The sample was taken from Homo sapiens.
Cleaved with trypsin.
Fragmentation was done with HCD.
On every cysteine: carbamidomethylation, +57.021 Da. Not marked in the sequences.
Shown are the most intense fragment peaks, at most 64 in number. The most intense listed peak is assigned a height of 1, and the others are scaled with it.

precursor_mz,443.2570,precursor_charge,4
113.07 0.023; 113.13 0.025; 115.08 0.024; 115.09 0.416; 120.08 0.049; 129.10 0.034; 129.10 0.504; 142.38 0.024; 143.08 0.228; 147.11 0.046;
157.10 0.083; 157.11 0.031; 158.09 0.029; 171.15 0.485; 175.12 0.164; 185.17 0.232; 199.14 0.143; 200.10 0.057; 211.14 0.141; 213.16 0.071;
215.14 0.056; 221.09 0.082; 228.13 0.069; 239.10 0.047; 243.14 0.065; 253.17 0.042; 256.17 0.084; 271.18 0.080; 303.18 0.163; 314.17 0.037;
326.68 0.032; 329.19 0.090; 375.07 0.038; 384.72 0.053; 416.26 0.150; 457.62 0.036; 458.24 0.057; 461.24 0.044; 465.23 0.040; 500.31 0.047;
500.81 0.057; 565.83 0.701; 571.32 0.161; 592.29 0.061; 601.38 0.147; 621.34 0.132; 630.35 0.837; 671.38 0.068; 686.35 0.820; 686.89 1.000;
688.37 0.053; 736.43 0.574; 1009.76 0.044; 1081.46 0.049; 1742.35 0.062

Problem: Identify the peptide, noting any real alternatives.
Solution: AAGVVLEMIREGKIAGR (near certain, 99%)

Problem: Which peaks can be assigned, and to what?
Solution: 115.09 a2, 129.10 internal GV-CO, 143.08 b2, 157.10 internal GV, 157.11 y1-H2O, 158.09 y1-NH3, 171.15 internal VV-CO, 175.12 y1, 185.17 internal VL-CO, 199.14 internal VV, 200.10 b3, 213.16 internal VL, 215.14 internal LE-CO, 228.13 internal AGV, 243.14 internal LE, 256.17 internal GVV, 303.18 y3, 416.26 y4, 500.31 y9²⁺, 500.81 y9²⁺ M+1, 565.83 y10²⁺, 601.38 y6, 621.34 y11-H2O²⁺, 630.35 y11²⁺, 686.89 y12²⁺, 736.43 y13²⁺

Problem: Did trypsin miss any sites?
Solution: Yes, 2: after R10 and K13.

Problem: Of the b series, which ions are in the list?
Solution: b2 and b3.